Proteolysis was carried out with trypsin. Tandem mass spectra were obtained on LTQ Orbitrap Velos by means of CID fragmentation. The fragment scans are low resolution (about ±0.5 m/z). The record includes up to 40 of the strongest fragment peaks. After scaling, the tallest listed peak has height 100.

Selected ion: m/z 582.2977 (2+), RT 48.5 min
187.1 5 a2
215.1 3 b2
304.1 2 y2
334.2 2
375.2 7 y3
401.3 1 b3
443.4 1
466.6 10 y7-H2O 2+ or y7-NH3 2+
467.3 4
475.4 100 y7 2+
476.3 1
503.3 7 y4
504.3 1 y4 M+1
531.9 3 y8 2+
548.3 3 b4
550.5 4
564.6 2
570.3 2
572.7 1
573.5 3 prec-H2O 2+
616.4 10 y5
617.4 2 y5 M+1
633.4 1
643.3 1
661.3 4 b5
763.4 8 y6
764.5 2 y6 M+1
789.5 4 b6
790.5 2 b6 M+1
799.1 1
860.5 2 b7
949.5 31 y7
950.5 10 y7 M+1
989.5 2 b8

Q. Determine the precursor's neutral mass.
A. The expression (m/z − 1.00728) × 2 evaluates to 1162.581 Da.

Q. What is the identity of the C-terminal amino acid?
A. R, arginine.

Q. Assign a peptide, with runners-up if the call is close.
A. TIWM(ox)LQAER [0.99]